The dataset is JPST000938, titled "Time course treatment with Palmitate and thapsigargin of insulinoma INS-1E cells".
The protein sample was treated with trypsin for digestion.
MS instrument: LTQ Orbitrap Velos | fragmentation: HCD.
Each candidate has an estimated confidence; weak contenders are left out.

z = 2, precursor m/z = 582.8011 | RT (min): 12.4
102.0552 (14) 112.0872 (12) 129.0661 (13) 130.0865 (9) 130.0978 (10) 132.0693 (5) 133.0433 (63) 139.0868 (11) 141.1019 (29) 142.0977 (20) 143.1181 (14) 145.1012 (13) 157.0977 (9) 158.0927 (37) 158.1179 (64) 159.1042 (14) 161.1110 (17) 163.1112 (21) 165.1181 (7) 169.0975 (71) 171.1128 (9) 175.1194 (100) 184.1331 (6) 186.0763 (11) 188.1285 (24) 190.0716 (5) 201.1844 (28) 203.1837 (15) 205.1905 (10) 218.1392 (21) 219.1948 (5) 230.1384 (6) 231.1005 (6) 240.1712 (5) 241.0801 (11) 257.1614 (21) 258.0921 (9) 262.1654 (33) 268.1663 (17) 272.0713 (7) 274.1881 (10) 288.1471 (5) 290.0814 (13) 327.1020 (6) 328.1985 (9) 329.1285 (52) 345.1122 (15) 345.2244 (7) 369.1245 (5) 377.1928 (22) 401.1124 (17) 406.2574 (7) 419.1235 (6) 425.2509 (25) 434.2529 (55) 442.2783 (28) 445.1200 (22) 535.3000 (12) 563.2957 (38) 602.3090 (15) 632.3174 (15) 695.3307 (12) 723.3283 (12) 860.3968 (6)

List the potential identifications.
(itraq8)-EEC(cam)PAVR
ID confidence: 99%
Alternatives: none

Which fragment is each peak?
102.0552 is Imm-E; 112.0872 is Imm-R-NH3; 133.0433 is Imm-C(cam); 158.0927 is y1-NH3; 175.1194 is y1; 257.1614 is y2-NH3; 268.1663 is PAV internal; 274.1881 is y2; 328.1985 is y3-NH3; 329.1285 is C(cam)PA internal; 345.2244 is y3; 406.2574 is a1; 425.2509 is y4-NH3; 434.2529 is b1; 442.2783 is y4; 535.3000 is a2; 563.2957 is b2; 602.3090 is y5; 695.3307 is a3; 723.3283 is b3

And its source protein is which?
Protein disulfide-isomerase (P4hb, P04785, Rattus norvegicus), residues 312 to 318.